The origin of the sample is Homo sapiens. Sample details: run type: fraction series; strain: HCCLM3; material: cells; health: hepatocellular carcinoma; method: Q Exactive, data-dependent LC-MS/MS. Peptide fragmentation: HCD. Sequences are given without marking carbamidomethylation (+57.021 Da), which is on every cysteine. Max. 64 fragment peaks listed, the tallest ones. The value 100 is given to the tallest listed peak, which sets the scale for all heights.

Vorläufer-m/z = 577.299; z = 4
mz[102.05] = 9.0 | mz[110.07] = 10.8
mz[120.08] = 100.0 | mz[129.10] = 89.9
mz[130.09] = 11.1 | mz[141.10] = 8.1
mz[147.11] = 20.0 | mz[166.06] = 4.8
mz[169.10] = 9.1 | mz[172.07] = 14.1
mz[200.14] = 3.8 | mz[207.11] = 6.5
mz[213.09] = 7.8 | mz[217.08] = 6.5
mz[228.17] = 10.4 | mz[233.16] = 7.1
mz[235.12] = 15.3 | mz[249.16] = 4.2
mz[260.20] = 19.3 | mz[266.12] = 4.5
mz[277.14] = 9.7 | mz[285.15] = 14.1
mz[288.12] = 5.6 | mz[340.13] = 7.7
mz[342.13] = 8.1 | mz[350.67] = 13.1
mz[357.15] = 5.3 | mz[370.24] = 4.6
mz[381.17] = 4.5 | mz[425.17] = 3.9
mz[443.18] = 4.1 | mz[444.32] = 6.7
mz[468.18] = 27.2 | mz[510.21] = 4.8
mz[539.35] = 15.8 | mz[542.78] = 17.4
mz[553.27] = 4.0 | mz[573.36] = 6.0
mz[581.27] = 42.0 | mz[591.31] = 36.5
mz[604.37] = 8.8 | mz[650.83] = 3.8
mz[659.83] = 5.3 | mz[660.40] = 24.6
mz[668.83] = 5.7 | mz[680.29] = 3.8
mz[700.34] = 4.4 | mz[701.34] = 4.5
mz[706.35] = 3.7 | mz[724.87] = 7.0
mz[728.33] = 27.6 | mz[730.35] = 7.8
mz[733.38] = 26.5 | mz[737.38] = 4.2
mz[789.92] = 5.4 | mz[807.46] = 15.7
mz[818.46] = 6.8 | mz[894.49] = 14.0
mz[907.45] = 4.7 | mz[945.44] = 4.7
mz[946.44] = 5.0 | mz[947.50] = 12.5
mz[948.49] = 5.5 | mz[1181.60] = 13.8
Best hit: DSHQLFIGNLPHEVDKSELK
Probability: 0.99
PTMs: none; Elemental formula: C102H160N28O33; Intensity explained: 69%; Bond coverage: 12 of 19; Protein: Ras GTPase-activating protein-binding protein 1 (G3BP1, Q13283); Organism: Homo sapiens; Order not fixed by the main ion series: D1-H3, G8-L10, V14-D15, K16-E18
Ions assigned: imm(E) (102.05), imm(H) (110.07), imm(F) (120.08), y1-H2O (129.10), y1-NH3 (130.09), y1 (147.11), internal GN (172.07), internal SE (217.08), internal PH (235.12), y2 (260.20), internal HQ (266.12), internal IGN (285.15), b3 (340.13), b4 (468.18), y9²⁺ (542.78), a5 (553.27), b5 (581.27), y10²⁺ (591.31), y5 (604.37), a6 (700.34), internal PHEVDK (706.35), y13-NH3²⁺ (724.87), b6 (728.33), y13²⁺ (733.38), y14²⁺ (789.92), y7 (818.46), b16-NH3²⁺ (907.45), y8 (947.50), y10 (1181.60)